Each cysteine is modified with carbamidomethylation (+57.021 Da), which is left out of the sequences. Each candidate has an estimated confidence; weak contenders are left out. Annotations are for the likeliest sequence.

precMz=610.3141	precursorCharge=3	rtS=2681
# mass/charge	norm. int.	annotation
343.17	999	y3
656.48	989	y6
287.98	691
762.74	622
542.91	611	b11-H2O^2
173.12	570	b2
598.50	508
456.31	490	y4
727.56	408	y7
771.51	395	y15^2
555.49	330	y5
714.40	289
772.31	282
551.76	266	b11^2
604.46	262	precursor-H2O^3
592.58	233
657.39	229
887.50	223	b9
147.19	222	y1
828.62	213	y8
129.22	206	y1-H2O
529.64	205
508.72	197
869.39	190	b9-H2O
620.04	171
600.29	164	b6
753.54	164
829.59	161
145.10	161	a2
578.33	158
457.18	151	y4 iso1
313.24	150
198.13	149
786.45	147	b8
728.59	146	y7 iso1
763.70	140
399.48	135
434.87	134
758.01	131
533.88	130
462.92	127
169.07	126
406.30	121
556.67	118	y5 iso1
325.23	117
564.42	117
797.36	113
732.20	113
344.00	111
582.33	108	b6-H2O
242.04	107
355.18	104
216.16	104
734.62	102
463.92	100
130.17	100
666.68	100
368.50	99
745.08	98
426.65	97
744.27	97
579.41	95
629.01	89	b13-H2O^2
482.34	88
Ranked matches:
#1 N[Deamidated]GDPSKGETNTATVLPVK, firm
Mods: deamidation on N1 | Theoretical neutral mass: 1827.9214 Da | Mass error: -0.5 ppm | Measured neutral mass: 1827.920 Da | Order not fixed by the main ion series: N1-G2, P4-K6, G7-E8, P16-V17

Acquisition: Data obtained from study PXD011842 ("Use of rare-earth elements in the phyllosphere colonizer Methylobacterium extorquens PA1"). The sample is from Methylorubrum extorquens PA1. The proteins were cleaved with trypsin. Note that the data were acquired on Orbitrap Fusion with HCD fragmentation. Fragments were measured at unit resolution, so match them within 0.5 m/z.